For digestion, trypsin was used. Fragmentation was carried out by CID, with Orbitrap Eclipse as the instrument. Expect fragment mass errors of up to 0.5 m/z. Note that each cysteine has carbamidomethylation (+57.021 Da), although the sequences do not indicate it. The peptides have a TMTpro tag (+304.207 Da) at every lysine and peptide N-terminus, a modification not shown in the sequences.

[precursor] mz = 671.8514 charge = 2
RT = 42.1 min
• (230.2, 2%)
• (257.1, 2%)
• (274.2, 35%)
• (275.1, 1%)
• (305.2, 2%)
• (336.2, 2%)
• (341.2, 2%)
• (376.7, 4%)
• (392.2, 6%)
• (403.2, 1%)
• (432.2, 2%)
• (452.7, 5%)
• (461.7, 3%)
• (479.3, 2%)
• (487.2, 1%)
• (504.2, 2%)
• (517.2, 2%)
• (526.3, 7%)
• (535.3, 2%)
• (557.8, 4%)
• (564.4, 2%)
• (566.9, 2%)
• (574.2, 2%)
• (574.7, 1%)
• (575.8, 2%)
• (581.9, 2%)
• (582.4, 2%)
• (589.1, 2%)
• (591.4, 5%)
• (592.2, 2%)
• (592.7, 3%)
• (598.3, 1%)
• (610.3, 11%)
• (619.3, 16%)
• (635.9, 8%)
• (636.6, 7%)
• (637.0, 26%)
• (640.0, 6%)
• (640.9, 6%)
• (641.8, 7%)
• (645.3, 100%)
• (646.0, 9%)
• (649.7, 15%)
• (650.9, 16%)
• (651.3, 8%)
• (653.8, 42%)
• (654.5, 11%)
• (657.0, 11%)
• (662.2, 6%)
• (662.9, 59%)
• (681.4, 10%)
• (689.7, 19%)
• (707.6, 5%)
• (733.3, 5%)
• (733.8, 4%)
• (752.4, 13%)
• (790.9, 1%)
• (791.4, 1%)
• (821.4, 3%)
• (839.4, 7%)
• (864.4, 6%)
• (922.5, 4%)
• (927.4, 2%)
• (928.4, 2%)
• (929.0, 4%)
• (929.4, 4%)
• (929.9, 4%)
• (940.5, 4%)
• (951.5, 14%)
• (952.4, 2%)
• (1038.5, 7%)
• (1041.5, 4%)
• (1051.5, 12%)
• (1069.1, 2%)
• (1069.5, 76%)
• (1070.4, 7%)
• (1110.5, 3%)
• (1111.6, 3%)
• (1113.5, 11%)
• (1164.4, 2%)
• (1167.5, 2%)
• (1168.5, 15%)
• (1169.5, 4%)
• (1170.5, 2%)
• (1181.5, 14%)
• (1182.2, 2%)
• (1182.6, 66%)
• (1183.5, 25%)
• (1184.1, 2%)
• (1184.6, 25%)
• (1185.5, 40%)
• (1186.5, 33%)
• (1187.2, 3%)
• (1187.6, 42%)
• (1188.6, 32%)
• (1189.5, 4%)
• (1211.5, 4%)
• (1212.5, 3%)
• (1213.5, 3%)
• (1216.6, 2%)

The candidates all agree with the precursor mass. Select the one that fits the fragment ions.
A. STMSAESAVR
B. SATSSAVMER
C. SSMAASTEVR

Candidate C, SSMAASTEVR.

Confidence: 99%
Assigned peaks:
ion	m/z
y2-NH3	257.1
y2	274.2
b1	392.2
y3	403.2
b2	479.3
y4	504.2
y5	591.4
b3	610.3
p-H2O^2+	662.9
b4	681.4
y7	733.3
b5	752.4
b6-H2O	821.4
b6	839.4
y8	864.4
b7-H2O	922.5
b7	940.5
y9	951.5
y9 isotope	952.4
b8-H2O	1051.5
b8	1069.5
b8 isotope	1070.4
b9	1168.5
b9 isotope	1169.5